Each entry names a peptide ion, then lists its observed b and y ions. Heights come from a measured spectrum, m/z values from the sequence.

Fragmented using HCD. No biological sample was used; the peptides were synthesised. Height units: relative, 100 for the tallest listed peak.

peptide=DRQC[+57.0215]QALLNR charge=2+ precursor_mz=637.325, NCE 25
  175.119(8) = y1
  272.135(6) = b2
  289.162(2) = y2
  402.246(3) = y3
  515.330(2) = y4
  579.812(100) = y9++
  586.367(2) = y5
  688.283(1) = b5
  714.426(1) = y6
  759.320(1) = b6
  872.404(3) = b7
  874.456(2) = y7
  985.488(4) = b8
  1002.515(4) = y8
  1099.531(6) = b9

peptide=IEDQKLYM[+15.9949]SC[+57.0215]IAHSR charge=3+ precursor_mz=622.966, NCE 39
  175.119(65) = y1
  200.109(7) = y3++
  243.134(39) = b2
  262.151(32) = y2
  292.169(8) = y5++
  358.161(9) = b3
  372.185(7) = y6++
  399.210(48) = y3
  470.247(100) = y4
  519.252(8) = b8++
  583.331(46) = y5
  614.314(24) = b5
  691.339(8) = y11++
  727.398(7) = b6
  743.362(36) = y6
  830.394(58) = y7
  977.429(9) = y8
  1140.492(17) = y9
  1253.577(8) = y10

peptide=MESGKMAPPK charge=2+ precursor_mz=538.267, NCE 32
  147.113(8) = y1
  244.166(39) = y2
  261.090(52) = b2
  336.199(1) = y6++
  341.218(100) = y3
  348.122(7) = b3
  364.710(2) = y7++
  368.162(1) = b7++
  405.144(1) = b4
  408.226(39) = y8++
  412.255(14) = y4
  416.688(9) = b8++
  465.215(2) = b9++
  472.747(20) = y9++
  533.239(3) = b5
  543.296(12) = y5
  664.279(6) = b6
  671.391(4) = y6
  728.412(16) = y7
  735.316(28) = b7
  815.444(90) = y8
  832.369(11) = b8
  944.487(31) = y9

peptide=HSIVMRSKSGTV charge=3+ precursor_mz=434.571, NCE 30
  110.071(100) = imm(H)
  118.086(24) = y1
  219.134(11) = y2
  225.098(28) = b2
  338.182(6) = b3
  362.700(3) = b6++
  367.711(2) = y7++
  406.216(2) = b7++
  433.232(2) = y8++
  437.251(5) = b4
  470.263(6) = b8++
  482.766(7) = y9++
  513.779(4) = b9++
  539.308(14) = y10++
  542.290(11) = b10++
  578.314(2) = y6
  582.824(57) = y11++
  592.814(17) = b11++
  865.456(6) = y8
  964.524(5) = y9

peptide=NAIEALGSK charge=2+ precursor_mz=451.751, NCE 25
  147.113(2) = y1
  186.087(71) = b2
  234.145(4) = y2
  291.166(16) = y3
  299.171(34) = b3
  359.211(12) = y7++
  394.729(3) = y8++
  404.250(12) = y4
  428.214(2) = b4
  475.287(26) = y5
  499.251(1) = b5
  604.330(100) = y6
  717.414(100) = y7
  788.451(10) = y8

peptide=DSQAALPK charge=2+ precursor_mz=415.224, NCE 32
  147.113(11) = y1
  203.066(10) = b2
  244.166(100) = y2
  331.125(4) = b3
  357.250(12) = y3
  402.162(4) = b4
  428.287(12) = y4
  473.199(2) = b5
  499.324(32) = y5
  627.382(11) = y6